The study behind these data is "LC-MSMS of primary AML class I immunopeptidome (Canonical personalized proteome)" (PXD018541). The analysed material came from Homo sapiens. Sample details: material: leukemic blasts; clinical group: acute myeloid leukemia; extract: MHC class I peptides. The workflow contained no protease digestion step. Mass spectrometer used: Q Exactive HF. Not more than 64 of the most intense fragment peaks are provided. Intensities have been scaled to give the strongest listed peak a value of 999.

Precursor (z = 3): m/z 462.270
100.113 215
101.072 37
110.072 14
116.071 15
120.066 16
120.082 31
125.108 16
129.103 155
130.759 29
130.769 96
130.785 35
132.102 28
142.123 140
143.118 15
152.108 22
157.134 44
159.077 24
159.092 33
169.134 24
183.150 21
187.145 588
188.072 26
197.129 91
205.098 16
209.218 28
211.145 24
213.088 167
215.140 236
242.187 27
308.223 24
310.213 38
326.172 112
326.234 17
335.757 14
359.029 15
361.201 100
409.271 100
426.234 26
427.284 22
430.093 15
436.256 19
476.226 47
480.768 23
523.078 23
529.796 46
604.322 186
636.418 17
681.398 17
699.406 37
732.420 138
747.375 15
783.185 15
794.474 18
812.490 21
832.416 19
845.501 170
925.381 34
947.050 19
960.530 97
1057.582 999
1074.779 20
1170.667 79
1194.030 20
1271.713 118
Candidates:
- ITIPDIKKDRW	confident
Molecular formula: C64H105N17O17
Theoretical neutral mass: 1383.7874 Da
Bonds covered: 10 of 10
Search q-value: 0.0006
Organism: Homo sapiens
Neutral mass: 1383.788 Da
Residues whose order the peaks leave open: none
Annotated peaks:
205.098 y1+
361.201 y2+
476.226 y3+
604.322 y4+
732.420 y5+
845.501 y6+
960.530 y7+
480.768 y7++
1057.582 y8+
1170.667 y9+
1271.713 y10+
215.140 b2+
197.129 b2-H2O+
310.213 b3-H2O+
187.145 a2+
183.150 internal-IP-CO
211.145 internal-IP
213.088 internal-PD
242.187 internal-IK
326.172 internal-IPD
159.092 imm(W)